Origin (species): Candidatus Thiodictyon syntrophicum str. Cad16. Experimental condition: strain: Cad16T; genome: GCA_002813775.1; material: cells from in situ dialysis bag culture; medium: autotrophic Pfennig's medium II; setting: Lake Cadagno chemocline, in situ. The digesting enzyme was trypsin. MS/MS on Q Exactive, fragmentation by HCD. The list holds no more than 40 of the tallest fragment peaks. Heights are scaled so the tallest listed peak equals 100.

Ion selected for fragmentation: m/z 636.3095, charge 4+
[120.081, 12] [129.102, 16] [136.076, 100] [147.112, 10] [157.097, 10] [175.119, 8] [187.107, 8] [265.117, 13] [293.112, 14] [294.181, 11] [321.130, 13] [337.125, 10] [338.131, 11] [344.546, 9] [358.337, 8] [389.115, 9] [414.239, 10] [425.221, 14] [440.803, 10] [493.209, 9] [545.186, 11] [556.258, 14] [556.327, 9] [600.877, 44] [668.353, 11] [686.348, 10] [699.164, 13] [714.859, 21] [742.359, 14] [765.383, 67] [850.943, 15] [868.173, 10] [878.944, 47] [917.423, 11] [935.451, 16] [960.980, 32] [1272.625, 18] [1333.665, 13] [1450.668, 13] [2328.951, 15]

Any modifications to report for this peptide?
No modification to report.

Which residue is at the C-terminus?
Lysine, K.

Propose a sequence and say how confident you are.
#1 VGSSYEYGGITGVSHLLEHMMFK	99%

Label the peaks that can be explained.
Imm-F (120.081), a2 (129.102), Imm-Y (136.076), y1 (147.112), b2 (157.097), int(VS) (187.107), int(YE-CO) (265.117), int(YE) (293.112), y2 (294.181), y3 (425.221), y4 (556.258), y11²⁺ (686.348), y12²⁺ (714.859), y13²⁺ (765.383), y16²⁺ (878.944), y7 (935.451), y10 (1272.625)

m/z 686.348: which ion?
m/z 686.348 is due to y11²⁺, that is, the last 11 residues (VSHLLEHMMFK), charge 2+.

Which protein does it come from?
Peptidase M16 (THSYN_19610, A0A2K8UBG6), residues 62 to 84.

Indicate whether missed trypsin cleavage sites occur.
There are none.